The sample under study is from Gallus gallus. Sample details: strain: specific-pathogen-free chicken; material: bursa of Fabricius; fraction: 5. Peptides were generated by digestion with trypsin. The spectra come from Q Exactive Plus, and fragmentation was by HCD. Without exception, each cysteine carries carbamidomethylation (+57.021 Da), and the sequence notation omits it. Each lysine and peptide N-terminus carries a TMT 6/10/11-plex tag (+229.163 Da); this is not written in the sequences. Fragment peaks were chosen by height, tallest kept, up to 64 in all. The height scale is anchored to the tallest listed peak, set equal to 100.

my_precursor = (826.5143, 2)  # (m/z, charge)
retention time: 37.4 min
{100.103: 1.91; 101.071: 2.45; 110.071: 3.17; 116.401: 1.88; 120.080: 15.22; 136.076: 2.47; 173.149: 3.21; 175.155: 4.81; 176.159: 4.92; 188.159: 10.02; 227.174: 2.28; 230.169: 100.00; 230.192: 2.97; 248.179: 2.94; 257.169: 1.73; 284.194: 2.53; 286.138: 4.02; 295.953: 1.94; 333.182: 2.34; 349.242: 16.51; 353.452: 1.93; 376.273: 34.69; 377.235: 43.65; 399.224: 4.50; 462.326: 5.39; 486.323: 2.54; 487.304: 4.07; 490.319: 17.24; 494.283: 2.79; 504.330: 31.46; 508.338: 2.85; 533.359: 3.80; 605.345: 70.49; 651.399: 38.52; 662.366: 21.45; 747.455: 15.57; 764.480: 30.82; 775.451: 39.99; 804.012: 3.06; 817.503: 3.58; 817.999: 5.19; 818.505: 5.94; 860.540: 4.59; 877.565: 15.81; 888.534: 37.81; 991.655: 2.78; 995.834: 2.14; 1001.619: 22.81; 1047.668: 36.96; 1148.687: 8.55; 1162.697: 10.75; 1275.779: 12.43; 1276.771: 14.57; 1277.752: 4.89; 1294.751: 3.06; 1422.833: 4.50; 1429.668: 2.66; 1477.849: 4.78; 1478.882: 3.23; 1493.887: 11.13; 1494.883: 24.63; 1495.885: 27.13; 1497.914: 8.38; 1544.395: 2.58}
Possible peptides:
* FLDGLILFQK 0.99
Modified residues: only the fixed ones
Elemental formula: C75[13C]8H132N14[15N]2O18
Backbone bonds with an ion: 9 of 9
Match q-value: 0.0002
Neutral mass: 1651.014 Da
Matched peaks: 376.273 -> y1, 504.330 -> y2, 651.399 -> y3, 764.480 -> y4, 877.565 -> y5, 1047.668 -> y7, 1162.697 -> y8, 1275.779 -> y9, 377.235 -> b1, 490.319 -> b2, 605.345 -> b3, 662.366 -> b4, 775.451 -> b5, 888.534 -> b6, 1001.619 -> b7, 1148.687 -> b8, 486.323 -> y2-H2O, 487.304 -> y2-NH3, 747.455 -> y4-NH3, 860.540 -> y5-NH3, 349.242 -> a1, 462.326 -> a2, 817.503 -> p-H2O++, 817.999 -> p-NH3++, 227.174 -> internal-LI, 284.194 -> internal-GLI, 286.138 -> internal-LDG, 399.224 -> internal-LDGL, 101.071 -> immonium Q, 120.080 -> immonium F, 230.169 -> tag ion, 818.505 -> p-NH3++ M+1, 1276.771 -> y9 M+1